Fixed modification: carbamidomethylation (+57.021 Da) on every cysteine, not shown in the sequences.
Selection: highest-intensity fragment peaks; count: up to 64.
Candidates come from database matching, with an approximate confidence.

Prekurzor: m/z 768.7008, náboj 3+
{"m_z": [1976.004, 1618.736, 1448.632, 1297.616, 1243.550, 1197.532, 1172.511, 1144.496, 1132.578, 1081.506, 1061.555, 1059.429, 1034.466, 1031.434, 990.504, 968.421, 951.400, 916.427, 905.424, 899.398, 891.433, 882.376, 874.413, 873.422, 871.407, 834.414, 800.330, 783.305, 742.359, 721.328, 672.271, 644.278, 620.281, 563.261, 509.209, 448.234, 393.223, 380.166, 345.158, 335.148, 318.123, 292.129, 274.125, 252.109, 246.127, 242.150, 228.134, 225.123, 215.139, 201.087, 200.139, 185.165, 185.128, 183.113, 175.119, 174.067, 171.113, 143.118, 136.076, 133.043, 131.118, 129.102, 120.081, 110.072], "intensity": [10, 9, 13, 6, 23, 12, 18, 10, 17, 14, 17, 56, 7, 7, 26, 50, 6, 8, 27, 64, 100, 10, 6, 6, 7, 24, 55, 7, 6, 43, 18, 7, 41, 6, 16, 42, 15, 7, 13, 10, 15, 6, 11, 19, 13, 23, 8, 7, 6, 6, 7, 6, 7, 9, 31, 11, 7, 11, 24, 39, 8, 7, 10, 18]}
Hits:
1. NHQEYQVCIAAVGLTGDICR | high
Mods: only the fixed ones | Formula: C96H154N30O32S2 | Theoretical neutral mass: 2303.0787 Da | Error: +0.8 ppm | Explained intensity: 74% | Bonds covered: 18 of 19 | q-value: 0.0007 | Residues the ladder does not order: N1-H2
Fragment annotation: 110.072: immonium H; 133.043: immonium C(cam); 136.076: immonium Y; 143.118: int. AV-CO; 171.113: int. AV; 175.119: y1; 185.128: int. IA; 200.139: int. QV-CO; 215.139: int. LT; 228.134: int. QV; 242.150: int. AAV; 252.109: b2; 292.129: int. YQ; 318.123: y2-NH3; 335.148: y2; 345.158: int. CIA; 380.166: b3; 448.234: y3; 509.209: b4; 563.261: y4; 620.281: y5; 644.278: a5; 672.271: b5; 721.328: y6; 783.305: b6-NH3; 800.330: b6; 834.414: y7; 871.407: b16(2+); 873.422: y8-H2O; 874.413: y8-NH3; 882.376: b7-NH3; 891.433: y8; 899.398: b7; 990.504: y9; 1031.434: a8; 1059.429: b8; 1132.578: y11; 1172.511: b9; 1243.550: b10

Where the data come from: Species listed for the study: Spodoptera frugiperda and Trichoplusia ni. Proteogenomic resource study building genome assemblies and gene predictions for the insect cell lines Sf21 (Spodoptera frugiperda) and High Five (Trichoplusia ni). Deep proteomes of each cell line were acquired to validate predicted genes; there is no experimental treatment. Sample conditions: strain: Sf21; material: cells; extract: tryptic peptides, high pH reversed-phase prefractionated; method: MaxQuant Andromeda peak list, HCD FTMS. Digestion was done with trypsin. Note that fragments of known charge are reported as if singly charged.